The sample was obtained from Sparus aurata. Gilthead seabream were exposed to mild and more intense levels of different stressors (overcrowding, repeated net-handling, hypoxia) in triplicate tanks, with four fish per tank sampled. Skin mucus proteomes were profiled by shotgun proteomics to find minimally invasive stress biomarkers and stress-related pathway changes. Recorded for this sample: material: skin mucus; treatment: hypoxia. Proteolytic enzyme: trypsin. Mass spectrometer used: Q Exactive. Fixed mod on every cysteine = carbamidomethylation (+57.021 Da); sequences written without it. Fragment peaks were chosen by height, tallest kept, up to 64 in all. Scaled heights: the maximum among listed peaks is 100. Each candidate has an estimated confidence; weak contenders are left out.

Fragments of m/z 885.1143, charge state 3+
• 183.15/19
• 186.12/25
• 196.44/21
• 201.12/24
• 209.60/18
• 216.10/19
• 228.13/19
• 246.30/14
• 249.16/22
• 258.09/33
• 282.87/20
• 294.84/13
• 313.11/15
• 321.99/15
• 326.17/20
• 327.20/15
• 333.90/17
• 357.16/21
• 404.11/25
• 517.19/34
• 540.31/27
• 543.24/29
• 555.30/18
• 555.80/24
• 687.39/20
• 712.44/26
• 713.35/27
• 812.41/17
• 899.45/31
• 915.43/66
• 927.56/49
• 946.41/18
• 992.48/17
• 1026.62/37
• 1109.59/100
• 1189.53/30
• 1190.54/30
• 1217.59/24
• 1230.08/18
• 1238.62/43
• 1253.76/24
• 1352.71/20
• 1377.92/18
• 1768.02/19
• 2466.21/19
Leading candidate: LPDNVTYEEGALIEPLSVGIHACR
Reliability: 0.90
Other candidates: none found
Formula: C116H185N31O38S
Share of listed intensity explained: 33%
From protein: Sorbitol dehydrogenase (SORD, A0A671VAM2)
Protein positions: 139-162
Species: Sparus aurata
Order not fixed by the main ion series: L1-D3, N4-A11, P15-L16, G19-I20, H21-R24
Annotation:
543.24,y4
713.35,y6
812.41,y7
899.45,y8
1109.59,y10
555.30,y10++
1238.62,y11
326.17,b3
1189.53,b11
183.15,a2
555.80,y10++ M+1
1190.54,b11 M+1